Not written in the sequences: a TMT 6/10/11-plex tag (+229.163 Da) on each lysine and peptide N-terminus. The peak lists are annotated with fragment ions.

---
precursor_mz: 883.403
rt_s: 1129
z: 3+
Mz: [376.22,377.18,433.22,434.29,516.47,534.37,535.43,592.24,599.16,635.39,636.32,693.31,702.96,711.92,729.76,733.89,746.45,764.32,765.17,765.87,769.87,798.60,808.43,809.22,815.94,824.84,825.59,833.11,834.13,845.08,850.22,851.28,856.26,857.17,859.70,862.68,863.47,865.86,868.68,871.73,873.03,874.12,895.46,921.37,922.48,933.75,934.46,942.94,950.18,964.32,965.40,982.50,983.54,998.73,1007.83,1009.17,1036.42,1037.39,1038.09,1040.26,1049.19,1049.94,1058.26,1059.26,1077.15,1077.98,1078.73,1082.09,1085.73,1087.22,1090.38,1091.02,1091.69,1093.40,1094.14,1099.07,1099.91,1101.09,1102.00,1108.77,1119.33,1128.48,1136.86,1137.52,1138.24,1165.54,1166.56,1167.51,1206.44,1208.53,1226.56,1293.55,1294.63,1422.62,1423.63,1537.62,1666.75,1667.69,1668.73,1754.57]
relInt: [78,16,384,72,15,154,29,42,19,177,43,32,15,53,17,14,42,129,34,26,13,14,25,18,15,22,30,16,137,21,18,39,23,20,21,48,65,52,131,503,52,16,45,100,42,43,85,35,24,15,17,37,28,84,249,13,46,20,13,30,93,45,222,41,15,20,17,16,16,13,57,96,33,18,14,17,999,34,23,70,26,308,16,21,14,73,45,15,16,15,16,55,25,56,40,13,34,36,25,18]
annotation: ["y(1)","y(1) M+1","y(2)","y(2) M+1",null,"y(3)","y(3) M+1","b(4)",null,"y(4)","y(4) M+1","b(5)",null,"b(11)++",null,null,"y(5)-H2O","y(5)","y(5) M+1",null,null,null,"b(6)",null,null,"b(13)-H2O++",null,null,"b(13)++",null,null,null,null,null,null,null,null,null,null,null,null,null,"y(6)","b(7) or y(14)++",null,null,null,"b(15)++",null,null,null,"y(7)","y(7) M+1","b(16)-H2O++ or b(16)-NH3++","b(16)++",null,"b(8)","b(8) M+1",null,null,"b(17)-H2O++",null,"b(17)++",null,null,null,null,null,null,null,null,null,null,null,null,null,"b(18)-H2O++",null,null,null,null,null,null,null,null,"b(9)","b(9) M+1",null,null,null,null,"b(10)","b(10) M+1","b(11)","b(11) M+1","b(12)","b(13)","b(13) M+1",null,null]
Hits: {"GGTM[Oxidation]TDLDEQEDESMETTGK": 0.99}
Formula: C100[13C]8H176N24[15N]2O46S2 | Calculated monoisotopic mass: 2647.1883 Da | Matched intensity: 60% | Cleavages seen: 15 of 19 | Organism: Homo sapiens | Precursor neutral mass: 2647.187 Da | Order not shown by the fragments: G1-M4, L7-D8

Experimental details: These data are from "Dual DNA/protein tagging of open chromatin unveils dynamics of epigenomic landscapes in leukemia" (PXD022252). This sample is of Homo sapiens origin. Experimental condition: material: nuclear lysate; extract: streptavidin enrichment of biotin-tagged chromatin proteins. The peptides result from digestion with trypsin. How were the spectra acquired? On LTQ Orbitrap, using CID. The fragment scans are low resolution (about ±0.5 m/z).